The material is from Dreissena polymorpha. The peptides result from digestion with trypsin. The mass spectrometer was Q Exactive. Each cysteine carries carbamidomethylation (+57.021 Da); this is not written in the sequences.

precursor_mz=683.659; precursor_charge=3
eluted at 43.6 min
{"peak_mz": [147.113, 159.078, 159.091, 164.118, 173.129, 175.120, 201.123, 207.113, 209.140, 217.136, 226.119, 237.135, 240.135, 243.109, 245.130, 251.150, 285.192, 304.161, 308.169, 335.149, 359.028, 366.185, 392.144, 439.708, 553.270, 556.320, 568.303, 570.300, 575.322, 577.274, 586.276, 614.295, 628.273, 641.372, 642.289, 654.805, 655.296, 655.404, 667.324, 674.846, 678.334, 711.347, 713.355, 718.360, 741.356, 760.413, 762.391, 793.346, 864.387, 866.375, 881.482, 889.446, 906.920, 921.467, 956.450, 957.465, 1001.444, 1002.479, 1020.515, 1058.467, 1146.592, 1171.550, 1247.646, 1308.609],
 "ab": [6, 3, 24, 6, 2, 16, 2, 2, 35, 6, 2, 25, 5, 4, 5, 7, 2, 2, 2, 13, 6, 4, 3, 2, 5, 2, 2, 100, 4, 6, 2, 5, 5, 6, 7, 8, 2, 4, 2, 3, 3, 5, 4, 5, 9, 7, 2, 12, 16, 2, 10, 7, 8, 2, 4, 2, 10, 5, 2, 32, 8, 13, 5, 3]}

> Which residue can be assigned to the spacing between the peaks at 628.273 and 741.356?
They sit 113.083 apart, and that matches leucine or isoleucine (L/I) (residue mass 113.084).

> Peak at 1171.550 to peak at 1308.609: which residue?
The gap amounts to 137.059; the matching residue is histidine (H) at residue mass 137.059.

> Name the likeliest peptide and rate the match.
HVFEDLHLGHASEIECR [99%]

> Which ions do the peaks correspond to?
159.078: AS internal, 175.120: y1, 209.140: a2, 237.135: b2, 251.150: LH internal, 308.169: HLG internal, 335.149: y2, 392.144: FED internal, 439.708: b7^2+, 577.274: y4, 586.276: y10^2+, 628.273: b5, 654.805: y11^2+, 711.347: y12^2+, 741.356: b6, 793.346: y6, 864.387: y7, 906.920: y15^2+, 956.450: y16^2+, 1001.444: y8, 1058.467: y9, 1171.550: y10, 1308.609: y11

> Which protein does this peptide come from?
Phosphotransferase (DPMN_066705, A0A9D3YWT8), residues 417 to 433.

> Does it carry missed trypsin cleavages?
No missed sites.

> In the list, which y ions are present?
y1, y2, y4, y6, y7, y8, y9, y10, y11, y12, y15 and y16.